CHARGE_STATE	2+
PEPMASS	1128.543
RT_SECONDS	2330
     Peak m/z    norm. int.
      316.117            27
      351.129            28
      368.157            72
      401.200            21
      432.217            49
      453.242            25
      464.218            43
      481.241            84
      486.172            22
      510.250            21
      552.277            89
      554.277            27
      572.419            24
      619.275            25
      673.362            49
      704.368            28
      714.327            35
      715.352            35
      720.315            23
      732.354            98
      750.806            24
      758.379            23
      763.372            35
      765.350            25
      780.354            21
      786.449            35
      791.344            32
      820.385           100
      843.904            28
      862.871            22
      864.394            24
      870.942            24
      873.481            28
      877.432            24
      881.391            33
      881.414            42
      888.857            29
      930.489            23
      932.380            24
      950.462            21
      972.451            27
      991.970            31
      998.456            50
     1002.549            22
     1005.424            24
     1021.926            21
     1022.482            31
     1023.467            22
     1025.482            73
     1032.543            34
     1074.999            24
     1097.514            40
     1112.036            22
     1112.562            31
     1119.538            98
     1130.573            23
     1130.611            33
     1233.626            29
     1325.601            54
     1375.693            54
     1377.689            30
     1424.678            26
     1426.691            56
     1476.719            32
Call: (-17.03)-QQQLAGNGTPFEESLAGLQER
ID confidence: 90%
Backbone bonds with an ion: 9 of 20 | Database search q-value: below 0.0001 | Source protein: Signal transducer and transcription activator 6 (Stat6, P52633) | Location: 207-227 | Organism: Mus musculus | Precursor neutral mass: 2255.071 Da | Residues whose order the peaks leave open: Q1-Q3, G6-G8, P10-E13, A16-L18, Q19-R21
Fragment assignments: 432.22 [y3], 673.36 [y6], 786.45 [y7], 873.48 [y8], 1375.69 [y12], 1476.72 [y13], 368.16 [b3], 481.24 [b4], 552.28 [b5], 780.35 [b8], 881.41 [b9], 758.38 [y14-H2O^2+], 843.90 [y16-H2O^2+], 351.13 [b3-NH3], 464.22 [b4-NH3], 864.39 [b9-NH3], 1119.54 [precursor-H2O^2+], 401.20 [ESLA internal]

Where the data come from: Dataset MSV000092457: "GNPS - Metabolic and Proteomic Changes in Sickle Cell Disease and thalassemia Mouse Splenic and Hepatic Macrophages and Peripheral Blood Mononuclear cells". Species sampled: Mus musculus. The study asks how macrophage metabolism and proteome are reprogrammed in two mouse models of beta-globin disorders: Berkeley sickle cell mice (Berk-ss) and beta-thalassemia mice (Hbbth3/+). Both are compared with background C57BL6/J mice. Spleen macrophages, liver macrophages and peripheral blood mononuclear cells were profiled by metabolomics and proteomics. Sample conditions: material: spleen macrophages; health: beta-thalassemia; genotype: Hbbth3/+ (heterozygous beta1/beta2 globin deletion). The peptides come from proteins digested with trypsin. Measured on timsTOF Pro 2.